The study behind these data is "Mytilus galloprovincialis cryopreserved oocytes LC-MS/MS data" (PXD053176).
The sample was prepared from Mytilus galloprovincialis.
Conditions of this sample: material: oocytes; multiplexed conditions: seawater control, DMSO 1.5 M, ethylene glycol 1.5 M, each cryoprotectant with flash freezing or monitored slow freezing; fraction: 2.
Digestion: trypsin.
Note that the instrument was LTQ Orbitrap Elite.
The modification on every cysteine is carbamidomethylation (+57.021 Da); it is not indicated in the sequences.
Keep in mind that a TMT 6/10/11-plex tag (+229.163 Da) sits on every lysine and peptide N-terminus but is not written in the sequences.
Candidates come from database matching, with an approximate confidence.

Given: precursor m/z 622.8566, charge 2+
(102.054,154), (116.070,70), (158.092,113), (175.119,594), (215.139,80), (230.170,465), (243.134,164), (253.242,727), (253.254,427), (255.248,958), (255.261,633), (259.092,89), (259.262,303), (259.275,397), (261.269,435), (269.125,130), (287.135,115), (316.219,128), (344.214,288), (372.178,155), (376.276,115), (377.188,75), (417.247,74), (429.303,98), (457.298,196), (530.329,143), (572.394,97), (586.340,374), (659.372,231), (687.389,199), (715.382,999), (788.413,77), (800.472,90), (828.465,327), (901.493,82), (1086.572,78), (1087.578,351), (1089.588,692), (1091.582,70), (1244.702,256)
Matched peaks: 102.054 (Imm-E), 158.092 (y1-NH3), 175.119 (y1), 230.170 (cleaved tag), 287.135 (y2-NH3), 316.219 (a1), 344.214 (b1), 372.178 (int IEE), 417.247 (y3), 429.303 (a2), 457.298 (b2), 530.329 (y4), 586.340 (b3), 659.372 (y5), 687.389 (a4), 715.382 (b4), 788.413 (y6), 800.472 (a5), 828.465 (b5), 901.493 (y7), 1244.702 (p)
Candidate: NIEELIER (prob. 0.99)
PTMs: only the fixed ones
Calculated monoisotopic mass: 1243.6975 Da
Error: +0.9 ppm
Share of listed intensity explained: 47%
Bonds covered: 6 of 7